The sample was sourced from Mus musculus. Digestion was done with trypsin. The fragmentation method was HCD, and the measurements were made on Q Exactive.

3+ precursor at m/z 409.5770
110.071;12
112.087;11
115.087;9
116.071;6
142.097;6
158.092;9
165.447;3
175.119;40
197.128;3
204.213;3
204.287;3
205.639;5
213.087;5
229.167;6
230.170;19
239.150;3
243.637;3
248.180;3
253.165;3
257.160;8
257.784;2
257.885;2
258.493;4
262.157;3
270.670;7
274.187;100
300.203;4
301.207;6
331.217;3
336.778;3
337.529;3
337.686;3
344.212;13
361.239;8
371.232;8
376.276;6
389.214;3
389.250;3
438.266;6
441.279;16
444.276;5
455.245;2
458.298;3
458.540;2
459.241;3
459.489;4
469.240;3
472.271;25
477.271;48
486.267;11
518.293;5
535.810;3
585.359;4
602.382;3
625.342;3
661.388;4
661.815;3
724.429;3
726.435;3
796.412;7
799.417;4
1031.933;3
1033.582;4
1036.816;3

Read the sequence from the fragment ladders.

Precursor at m/z 409.5770 and 3+, hence neutral mass 1225.709 Da.

Take water plus a proton (19.018) as the start and read the y series from the C-terminus:
y1 175.119: +156.101 = R
y2 274.187: +99.068 = V
y3 389.214: +115.027 = D
y4 486.267: +97.053 = P
Delta mass, final y ion to intact peptide (MH+): 740.45 = a gap (residues unknown)

The b-ion series, read from the N-terminus, with a start of 1.007 (one proton):
b1 344.212: +343.205 = N with the terminal +229.16
b2 472.271: +128.059 = Q
b3 585.359: +113.088 = L/I

Given the precursor mass, the b ion at 585.359 and the y ion at 486.267 break bonds that are 156.10 apart: R

Record: peptide [TMT6plex]-NQIRPDVR, matched; mass 1225.709 Da, calculated. The mass differences alone cannot distinguish L from I.

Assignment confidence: confident
Identified fragments:
274.187 → y2+
477.271 → b6++
175.119 → y1+
472.271 → b2+
230.170 → cleaved tag
344.212 → b1+
112.087 → R-NH3 immonium
486.267 → y4+
158.092 → y1-NH3+
371.232 → b4++
257.160 → y2-NH3+
213.087 → internal-PD
518.293 → b7-NH3++
444.276 → a2+
585.359 → b3+
724.429 → b4-NH3+
625.342 → y5-NH3+
243.637 → y4++
389.214 → y3+
469.240 → y4-NH3+
455.245 → b2-NH3+